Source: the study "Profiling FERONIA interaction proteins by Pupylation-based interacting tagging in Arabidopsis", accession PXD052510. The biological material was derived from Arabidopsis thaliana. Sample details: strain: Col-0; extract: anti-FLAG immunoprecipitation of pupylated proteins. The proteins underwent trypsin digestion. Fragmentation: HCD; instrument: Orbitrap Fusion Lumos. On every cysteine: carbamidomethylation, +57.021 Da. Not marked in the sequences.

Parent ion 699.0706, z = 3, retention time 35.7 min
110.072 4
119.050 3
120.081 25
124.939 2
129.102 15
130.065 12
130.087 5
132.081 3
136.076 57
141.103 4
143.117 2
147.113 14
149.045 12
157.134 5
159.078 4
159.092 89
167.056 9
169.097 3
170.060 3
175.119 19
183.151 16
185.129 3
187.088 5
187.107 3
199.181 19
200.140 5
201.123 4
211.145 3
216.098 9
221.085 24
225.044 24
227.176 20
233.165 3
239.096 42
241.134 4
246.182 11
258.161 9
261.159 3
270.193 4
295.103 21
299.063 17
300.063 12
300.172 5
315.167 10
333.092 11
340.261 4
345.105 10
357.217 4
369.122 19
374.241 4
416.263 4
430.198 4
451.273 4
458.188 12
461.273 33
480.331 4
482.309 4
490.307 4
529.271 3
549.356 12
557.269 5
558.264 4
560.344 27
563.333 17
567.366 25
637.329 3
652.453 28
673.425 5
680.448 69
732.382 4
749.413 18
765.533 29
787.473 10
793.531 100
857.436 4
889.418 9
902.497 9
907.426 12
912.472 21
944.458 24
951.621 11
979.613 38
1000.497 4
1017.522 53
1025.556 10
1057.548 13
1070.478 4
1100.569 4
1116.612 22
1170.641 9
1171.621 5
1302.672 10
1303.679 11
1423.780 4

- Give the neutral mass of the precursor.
  2094.190 Da [(m/z − 1.00728) × 3].

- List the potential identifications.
  RIPISILWVDDNIVSQVK
Match probability: 99%

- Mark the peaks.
  b7 793.531
immonium W 159.092
b6 680.448
y9 1017.522
b8 979.613
y4 461.273
a7 765.533
a6 652.453
y5 560.344
b5 567.366
int. IL 227.176
int. IL-28 199.181
b3-18^2 175.119
int. IP-28 183.151
y1-18 129.102
y1 147.113
b5-18 549.356
int. DDNI 458.188
a8 951.621
y2 246.182
y11 13C 1303.679
y7 787.473
int. VSQ 315.167
int. DDN 345.105
y11 1302.672
y8 902.497
int. SQ 216.098
y6 673.425
int. LW 300.172
y1-17 130.087
b8^2 490.307
y3 374.241
b4 480.331
int. IS 201.123
b2 270.193
y9-17 1000.497
y3-17 357.217
int. VS 187.107
int. IP 211.145
int. VS-18 169.097

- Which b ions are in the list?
  b2, b4, b5, b6, b7 and b8.